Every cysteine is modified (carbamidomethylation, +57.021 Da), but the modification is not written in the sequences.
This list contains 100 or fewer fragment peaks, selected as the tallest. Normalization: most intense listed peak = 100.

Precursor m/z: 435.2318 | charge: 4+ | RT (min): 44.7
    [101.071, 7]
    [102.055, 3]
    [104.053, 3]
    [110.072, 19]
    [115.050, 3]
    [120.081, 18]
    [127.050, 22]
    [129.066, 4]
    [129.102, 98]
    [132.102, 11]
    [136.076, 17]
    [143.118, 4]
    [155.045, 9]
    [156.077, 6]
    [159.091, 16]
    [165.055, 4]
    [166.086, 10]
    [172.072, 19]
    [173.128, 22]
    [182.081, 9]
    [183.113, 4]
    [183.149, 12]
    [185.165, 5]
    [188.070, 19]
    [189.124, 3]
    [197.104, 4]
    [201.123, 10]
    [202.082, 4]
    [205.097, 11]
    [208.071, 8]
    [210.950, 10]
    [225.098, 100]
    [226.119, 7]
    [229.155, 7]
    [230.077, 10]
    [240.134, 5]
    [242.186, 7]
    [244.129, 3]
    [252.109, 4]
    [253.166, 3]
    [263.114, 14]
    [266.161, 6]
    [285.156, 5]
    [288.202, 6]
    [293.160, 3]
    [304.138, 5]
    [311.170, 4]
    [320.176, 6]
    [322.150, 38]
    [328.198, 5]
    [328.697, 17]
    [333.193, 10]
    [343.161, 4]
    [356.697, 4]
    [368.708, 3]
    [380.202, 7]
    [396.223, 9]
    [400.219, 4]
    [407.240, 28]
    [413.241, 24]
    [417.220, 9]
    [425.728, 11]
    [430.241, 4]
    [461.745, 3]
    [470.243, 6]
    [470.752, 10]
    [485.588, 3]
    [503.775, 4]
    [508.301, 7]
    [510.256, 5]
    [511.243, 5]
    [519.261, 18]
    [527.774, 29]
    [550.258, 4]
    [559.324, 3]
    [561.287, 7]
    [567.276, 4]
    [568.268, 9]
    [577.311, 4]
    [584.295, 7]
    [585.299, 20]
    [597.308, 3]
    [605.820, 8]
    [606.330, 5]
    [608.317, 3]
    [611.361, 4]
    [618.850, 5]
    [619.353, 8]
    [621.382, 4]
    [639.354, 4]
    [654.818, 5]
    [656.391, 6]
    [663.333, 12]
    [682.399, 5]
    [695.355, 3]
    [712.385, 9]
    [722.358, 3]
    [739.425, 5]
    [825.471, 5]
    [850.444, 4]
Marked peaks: y1 at 205.10, y2 at 333.19, y4 at 584.30, y5 at 712.39, y5 2+ at 356.70, y6 at 825.47, y6 2+ at 413.24, y7 2+ at 470.75, y8 2+ at 527.77, y9 2+ at 577.31, y10 2+ at 605.82, y11 2+ at 663.33, b2 at 172.07, b3 at 285.16, b6 at 585.30, y5-NH3 at 695.36, y7-H2O 2+ at 461.75, y8-NH3 2+ at 519.26, y10-NH3 2+ at 597.31, y11-NH3 2+ at 654.82, b2-NH3 at 155.05, b4-NH3 at 396.22, b6-NH3 at 568.27, internal-NDI at 343.16, internal-KNH at 380.20, internal-KN(deam)GV at 400.22, internal-KNHK at 508.30, immonium H at 110.07, immonium W at 159.09
Candidates:
1. GNLKN(deam)GVNDIKNHKW - confident, 98%
Chemical formula: C76H120N24O23 | Monoisotopic mass: 1736.8958 Da | Precursor mass error: +1.3 ppm | Intensity explained: 29% | Backbone bonds with an ion: 12 of 14 | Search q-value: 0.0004 | Measured neutral mass: 1736.898 Da | Stretches of unproven order: G1-N2, N12-H13

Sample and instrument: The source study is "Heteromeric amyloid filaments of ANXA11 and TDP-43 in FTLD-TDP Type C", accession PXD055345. The material is from Homo sapiens. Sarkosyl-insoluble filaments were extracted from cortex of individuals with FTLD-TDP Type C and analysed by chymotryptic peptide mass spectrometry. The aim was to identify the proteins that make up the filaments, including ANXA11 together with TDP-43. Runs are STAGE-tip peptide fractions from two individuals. Recorded for this sample: material: prefrontal cortex, sarkosyl-insoluble filament extract; clinical group: FTLD-TDP type C; extract: sarkosyl-insoluble, chymotrypsin digest; fraction: 3. Proteins were cut into peptides with chymotrypsin. Acquisition details: instrument Q Exactive Plus, fragmentation HCD.